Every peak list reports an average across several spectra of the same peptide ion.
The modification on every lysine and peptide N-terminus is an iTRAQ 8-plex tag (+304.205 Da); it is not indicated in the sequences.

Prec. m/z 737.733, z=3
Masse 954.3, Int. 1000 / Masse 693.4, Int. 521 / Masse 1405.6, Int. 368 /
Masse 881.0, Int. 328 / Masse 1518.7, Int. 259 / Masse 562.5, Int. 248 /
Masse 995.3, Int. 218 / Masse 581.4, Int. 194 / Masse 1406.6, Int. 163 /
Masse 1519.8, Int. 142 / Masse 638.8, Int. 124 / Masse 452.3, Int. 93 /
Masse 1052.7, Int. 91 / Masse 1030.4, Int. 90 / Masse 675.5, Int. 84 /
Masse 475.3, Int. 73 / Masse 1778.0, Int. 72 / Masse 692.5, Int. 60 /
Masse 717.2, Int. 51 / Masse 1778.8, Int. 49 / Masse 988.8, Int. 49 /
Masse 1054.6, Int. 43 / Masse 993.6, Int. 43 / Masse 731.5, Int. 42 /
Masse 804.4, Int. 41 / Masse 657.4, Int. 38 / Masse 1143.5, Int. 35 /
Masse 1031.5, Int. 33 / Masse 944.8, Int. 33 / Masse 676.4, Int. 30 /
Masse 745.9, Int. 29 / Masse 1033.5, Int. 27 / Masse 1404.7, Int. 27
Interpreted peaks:
m/z 693.4: y3
m/z 1405.6: b10
m/z 881.0: b13^2
m/z 1518.7: b11
m/z 562.5: y2-H2O
m/z 581.4: y7-H2O^2
m/z 1406.6: b10 M+1
m/z 1519.8: b11 M+1
m/z 638.8: b9^2 or y8-H2O^2
m/z 675.5: y3-H2O
m/z 731.5: b4
Likeliest peptide: AILEADDDEELLEK (confidence 0.60); or another sequence or form (confidence 0.40)

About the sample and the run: The sample was sourced from Arabidopsis thaliana. Precursor fragmentation: CID. Fragments were measured at unit resolution, so match them within 0.5 m/z.